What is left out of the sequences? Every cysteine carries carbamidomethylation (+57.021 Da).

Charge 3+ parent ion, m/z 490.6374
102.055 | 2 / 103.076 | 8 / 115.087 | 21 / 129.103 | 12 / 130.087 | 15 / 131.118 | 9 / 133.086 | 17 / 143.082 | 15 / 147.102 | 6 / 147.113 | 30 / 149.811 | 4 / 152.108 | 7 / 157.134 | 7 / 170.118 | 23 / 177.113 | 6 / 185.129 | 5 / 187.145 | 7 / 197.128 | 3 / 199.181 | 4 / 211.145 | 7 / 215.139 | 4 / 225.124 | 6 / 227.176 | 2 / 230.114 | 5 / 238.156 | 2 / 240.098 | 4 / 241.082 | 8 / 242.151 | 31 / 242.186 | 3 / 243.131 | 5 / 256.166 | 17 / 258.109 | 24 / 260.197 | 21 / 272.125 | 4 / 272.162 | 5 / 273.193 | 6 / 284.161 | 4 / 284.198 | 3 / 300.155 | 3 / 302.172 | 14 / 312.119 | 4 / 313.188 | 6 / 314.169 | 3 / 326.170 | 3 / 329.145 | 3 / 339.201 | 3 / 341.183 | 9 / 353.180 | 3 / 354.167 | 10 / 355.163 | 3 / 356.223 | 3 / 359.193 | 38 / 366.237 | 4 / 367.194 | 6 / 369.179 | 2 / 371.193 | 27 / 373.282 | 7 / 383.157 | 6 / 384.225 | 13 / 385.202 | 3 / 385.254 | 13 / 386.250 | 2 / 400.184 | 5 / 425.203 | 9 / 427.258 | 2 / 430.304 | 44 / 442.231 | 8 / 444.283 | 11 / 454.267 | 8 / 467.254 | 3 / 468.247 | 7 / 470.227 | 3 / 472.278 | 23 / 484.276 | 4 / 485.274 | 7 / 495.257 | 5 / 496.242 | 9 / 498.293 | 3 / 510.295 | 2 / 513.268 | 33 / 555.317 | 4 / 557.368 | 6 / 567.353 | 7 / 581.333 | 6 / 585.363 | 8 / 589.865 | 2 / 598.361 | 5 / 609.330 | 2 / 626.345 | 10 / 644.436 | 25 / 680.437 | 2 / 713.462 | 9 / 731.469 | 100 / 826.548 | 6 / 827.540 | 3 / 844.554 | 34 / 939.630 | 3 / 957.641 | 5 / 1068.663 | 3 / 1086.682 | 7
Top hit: AALQELLSK(+86.04)GLIK (prob. 90%)
Calculated monoisotopic mass: 1468.8865 Da
Precursor error: +2.6 ppm
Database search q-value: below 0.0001
Protein match: Small ribosomal subunit protein eS25 (Rps25, P62852)
Position in protein: 86-98
Measured neutral mass: 1468.890 Da
Stretches of unproven order: none
Peak assignments:
imm E 102.055
a(2) 115.087
y(1)-H2O 129.103
y(1)-NH3 130.087
b(2) 143.082
y(1) 147.113
int. AL-CO 157.134
int. AL 185.129
y(3)++ 187.145
int. LL-CO 199.181
int. LL 227.176
int. QE-CO 230.114
b(3)-H2O 238.156
int. QE-H2O 240.098
int. LQ 242.151
y(2)-H2O 242.186
b(3) 256.166
int. QE 258.109
y(2) 260.197
int. K(+86.04)G 272.162
int. SK(+86.04)-H2O 284.161
int. GLI 284.198
int. SK(+86.04) 302.172
int. ALQ 313.188
int. SK(+86.04)G-H2O 341.183
int. LQE-H2O 353.180
int. SK(+86.04)G 359.193
y(6)++ 366.237
int. LQE 371.193
y(3) 373.282
b(4) 384.225
y(4) 430.304
int. ALQE 442.231
int. LSK(+86.04)G 472.278
int. LQEL 484.276
a(5) 485.274
b(5)-H2O 495.257
b(5)-NH3 496.242
b(5) 513.268
b(6)-NH3 609.330
y(5) 644.436
y(6)-H2O 713.462
y(6) 731.469
y(7)-H2O 826.548
y(7) 844.554
y(8)-H2O 939.630
y(8) 957.641
y(9)-H2O 1068.663
y(9) 1086.682

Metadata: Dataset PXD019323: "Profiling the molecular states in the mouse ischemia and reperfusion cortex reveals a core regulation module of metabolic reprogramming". The sample was sourced from Mus musculus. Peptides were produced with trypsin as the protease. The spectra come from Q Exactive Plus, and fragmentation was by HCD.